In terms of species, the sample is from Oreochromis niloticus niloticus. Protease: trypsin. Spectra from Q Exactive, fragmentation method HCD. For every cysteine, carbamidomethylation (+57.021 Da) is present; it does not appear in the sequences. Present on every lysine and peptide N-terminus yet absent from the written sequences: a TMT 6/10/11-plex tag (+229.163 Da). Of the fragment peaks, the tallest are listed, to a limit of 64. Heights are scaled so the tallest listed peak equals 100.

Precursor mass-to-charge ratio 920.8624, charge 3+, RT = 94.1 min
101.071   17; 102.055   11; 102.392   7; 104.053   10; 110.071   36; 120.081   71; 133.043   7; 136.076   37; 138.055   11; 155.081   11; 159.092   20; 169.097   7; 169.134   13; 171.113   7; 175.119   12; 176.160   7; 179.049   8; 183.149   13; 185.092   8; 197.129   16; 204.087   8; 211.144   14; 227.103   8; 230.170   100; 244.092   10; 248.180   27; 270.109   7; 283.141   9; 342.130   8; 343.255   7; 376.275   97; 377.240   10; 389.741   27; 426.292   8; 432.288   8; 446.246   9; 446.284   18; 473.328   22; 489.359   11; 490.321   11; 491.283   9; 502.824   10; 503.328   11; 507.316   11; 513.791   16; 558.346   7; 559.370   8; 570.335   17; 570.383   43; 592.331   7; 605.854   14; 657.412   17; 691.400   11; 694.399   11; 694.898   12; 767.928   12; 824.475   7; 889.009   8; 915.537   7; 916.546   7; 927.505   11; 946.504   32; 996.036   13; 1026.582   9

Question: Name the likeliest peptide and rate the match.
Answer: TDVNKIEEFLEDVLSPPK, very strong

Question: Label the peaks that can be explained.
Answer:
Imm-E: 102.055
Imm-F: 120.081
intact tag: 230.170
y_1: 376.275
y_5-NH3^2+: 377.240
b_2: 446.246
y_2: 473.328
y_3: 570.383
y_4: 657.412
b_8^2+: 694.399
b_8^2+ M+1: 694.898
b_9^2+: 767.928
b_10^2+: 824.475
b_12^2+: 946.504
b_13^2+: 996.036

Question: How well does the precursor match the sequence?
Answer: The theoretical m/z is 920.8595, which gives an error of +3.2 ppm.

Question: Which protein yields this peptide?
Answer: Chloride intracellular channel protein (CLIC4, I3JN89), residues 85 to 102.

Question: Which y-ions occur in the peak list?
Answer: y1, y2, y3 and y4.